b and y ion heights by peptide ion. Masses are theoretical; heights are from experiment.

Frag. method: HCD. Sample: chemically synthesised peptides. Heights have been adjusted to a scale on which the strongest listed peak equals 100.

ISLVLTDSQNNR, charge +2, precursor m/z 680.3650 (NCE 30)
```text
175.119: 16 y1
201.123: 37 b2
314.207: 22 b3
413.276: 19 b4
618.295: 27 y5
623.823: 8 y11(2+)
733.322: 23 y6
834.370: 81 y7
947.454: 100 y8
1046.522: 26 y9
1159.607: 11 y10
1246.639: 12 y11
```

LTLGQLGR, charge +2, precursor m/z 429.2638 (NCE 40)
```text
175.119: 11 y1
215.139: 11 b2
473.283: 1 y4
513.303: 1 b5
530.305: 12 y5
643.389: 100 y6
744.436: 57 y7
```

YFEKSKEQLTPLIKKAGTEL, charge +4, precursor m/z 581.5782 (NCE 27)
```text
132.102: 99 y1
311.139: 39 b2
373.724: 9 y7(2+)
418.884: 3 b10(3+)
419.214: 7 y4
430.266: 6 y8(2+)
440.182: 7 b3
451.235: 17 b11(3+)
456.727: 7 b7(2+)
490.251: 4 y5
535.334: 33 y10(2+)
585.858: 10 y11(2+)
586.012: 13 y16(3+)
618.346: 14 y6
627.822: 33 b10(2+)
628.710: 34 y17(3+)
642.400: 11 y12(2+)
671.725: 100 y18(3+)
688.389: 15 b18(3+)
706.430: 9 y13(2+)
720.747: 61 y19(3+)
731.404: 35 b19(3+)
732.890: 22 b12(2+)
746.441: 29 y7
770.951: 9 y14(2+)
859.525: 9 y8
878.514: 7 y16(2+)
1069.662: 11 y10
```

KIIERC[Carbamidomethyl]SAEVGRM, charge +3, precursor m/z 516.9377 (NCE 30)
```text
150.058: 1 y1
242.186: 3 b2
306.159: 1 y2
320.711: 1 b5(2+)
355.270: 1 b3
363.181: 3 y3
400.726: 1 b6(2+)
444.242: 1 b7(2+)
462.249: 6 y4
479.761: 1 b8(2+)
533.250: 5 y9(2+)
544.282: 3 b9(2+)
591.292: 4 y5
593.816: 1 b10(2+)
597.771: 13 y10(2+)
654.313: 100 y11(2+)
662.329: 2 y6
710.855: 69 y12(2+)
749.361: 1 y7
909.392: 1 y8
```

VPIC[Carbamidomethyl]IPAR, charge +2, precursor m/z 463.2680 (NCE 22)
```text
175.119: 1 y1
197.128: 7 b2
246.156: 1 y2
308.665: 1 y5(2+)
310.213: 3 b3
343.209: 5 y3
365.207: 4 y6(2+)
413.734: 100 y7(2+)
456.293: 4 y4
470.243: 2 b4
583.327: 2 b5
616.324: 16 y5
729.408: 14 y6
751.417: 1 b7
826.460: 6 y7
```

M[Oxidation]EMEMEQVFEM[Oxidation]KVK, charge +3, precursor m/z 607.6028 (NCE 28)
```text
147.113: 33 y1
246.181: 11 y2
261.159: 3 y4(2+)
277.085: 42 b2
374.276: 7 y3
399.215: 36 y6(2+)
408.126: 24 b3
448.749: 15 y7(2+)
512.778: 12 y8(2+)
521.312: 15 y4
537.168: 26 b4
577.300: 19 y9(2+)
642.820: 34 y10(2+)
650.354: 38 y5
668.209: 20 b5
707.341: 57 y11(2+)
772.862: 90 y12(2+)
797.251: 18 b6
797.423: 100 y6
837.383: 25 y13(2+)
896.491: 36 y7
925.310: 22 b7
1024.550: 9 y8
1153.592: 5 y9
1284.633: 3 y10
```